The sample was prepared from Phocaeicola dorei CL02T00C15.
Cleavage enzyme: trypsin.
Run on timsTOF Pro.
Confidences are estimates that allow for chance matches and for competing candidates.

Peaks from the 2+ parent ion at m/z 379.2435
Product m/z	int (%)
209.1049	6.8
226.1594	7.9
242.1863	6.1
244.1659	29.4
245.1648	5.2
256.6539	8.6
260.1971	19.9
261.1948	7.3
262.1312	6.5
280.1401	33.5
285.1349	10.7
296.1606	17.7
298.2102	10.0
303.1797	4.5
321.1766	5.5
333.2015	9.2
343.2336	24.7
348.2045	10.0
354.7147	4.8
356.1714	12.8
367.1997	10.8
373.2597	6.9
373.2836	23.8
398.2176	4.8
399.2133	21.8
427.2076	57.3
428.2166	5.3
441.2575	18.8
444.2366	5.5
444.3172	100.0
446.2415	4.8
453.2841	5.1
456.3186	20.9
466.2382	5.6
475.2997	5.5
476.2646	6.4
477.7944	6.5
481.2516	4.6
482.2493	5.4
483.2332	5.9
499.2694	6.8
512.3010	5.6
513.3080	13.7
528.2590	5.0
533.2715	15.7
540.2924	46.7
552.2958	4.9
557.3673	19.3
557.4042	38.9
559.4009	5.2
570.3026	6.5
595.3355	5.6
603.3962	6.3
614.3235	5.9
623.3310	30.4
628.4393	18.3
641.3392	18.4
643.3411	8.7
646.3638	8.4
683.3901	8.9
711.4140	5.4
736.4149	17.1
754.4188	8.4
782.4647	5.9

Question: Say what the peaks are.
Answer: 242.1863 y2-H2O+, 260.1971 y2+, 296.1606 b3-H2O+, 298.2102 internal LAL, 367.1997 b4-H2O+, 373.2836 y3+, 444.3172 y4+, 557.4042 y5+, 628.4393 y6+

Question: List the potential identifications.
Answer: EALALLK - confident, 98%